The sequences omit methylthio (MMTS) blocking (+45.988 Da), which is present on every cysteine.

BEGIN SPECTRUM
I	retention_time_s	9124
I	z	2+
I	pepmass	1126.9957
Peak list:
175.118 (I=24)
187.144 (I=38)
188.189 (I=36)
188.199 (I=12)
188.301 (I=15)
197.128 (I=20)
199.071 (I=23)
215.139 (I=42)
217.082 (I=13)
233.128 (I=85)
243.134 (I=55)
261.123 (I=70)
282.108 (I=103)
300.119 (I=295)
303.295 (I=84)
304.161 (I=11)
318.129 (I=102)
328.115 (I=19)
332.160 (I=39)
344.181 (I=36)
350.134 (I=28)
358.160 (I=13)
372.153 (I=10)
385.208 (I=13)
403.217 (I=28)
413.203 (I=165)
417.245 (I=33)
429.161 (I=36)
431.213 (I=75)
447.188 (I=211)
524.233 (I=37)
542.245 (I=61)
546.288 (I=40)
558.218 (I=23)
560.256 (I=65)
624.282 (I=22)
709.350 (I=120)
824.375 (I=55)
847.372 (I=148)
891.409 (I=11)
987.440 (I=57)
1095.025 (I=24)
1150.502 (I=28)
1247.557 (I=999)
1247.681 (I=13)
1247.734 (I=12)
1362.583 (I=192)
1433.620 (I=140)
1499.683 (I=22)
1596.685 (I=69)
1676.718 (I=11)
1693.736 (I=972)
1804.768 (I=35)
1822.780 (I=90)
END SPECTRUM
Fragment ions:
mz,ion
175.118,y1
304.161,y2
417.245,y3
546.288,y4
709.350,y5
824.375,y6
987.440,y7
1150.502,y8
1247.557,y9
624.282,y9 2+
1362.583,y10
1433.620,y11
1596.685,y12
1693.736,y13
847.372,y13 2+
1822.780,y14
217.082,b2
318.129,b3
431.213,b4
560.256,b5
891.409,b8
1676.718,y13-NH3
1804.768,y14-H2O
199.071,b2-H2O
300.119,b3-H2O
413.203,b4-H2O
542.245,b5-H2O
403.217,a4
187.144,TL-CO internal
197.128,TL-H2O internal
215.139,TL internal
233.128,PY-CO internal
243.134,LE internal
261.123,PY internal
332.160,PYA internal
344.181,TLE internal
350.134,YAD internal
447.188,PYAD internal
Plausible peptides:
1. DTTLEPYADPYYDYEIER (prob. 0.99)
PTMs: none | Precursor mass error: -1.3 ppm | Matched intensity: 91% | Backbone bonds with an ion: 16 of 17 | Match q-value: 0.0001 | From protein: Zinc finger CCCH domain-containing protein 18 (Zc3h18, Q0P678) | Observed mass: 2251.977 Da

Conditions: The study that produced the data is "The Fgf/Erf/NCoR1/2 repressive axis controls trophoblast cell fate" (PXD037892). The sample analysed here came from Mus musculus. Conditions of this sample: strain: TSGFP trophoblast stem cell line; material: trophoblast stem cells; genotype: Tbl1x-3xFlag overexpression; treatment: PD0325901; dose: 3 µM; extract: anti-FLAG co-immunoprecipitation of nuclear extract, on-bead digest; method: Q Exactive HF. Digestion: trypsin. Fragmented by HCD.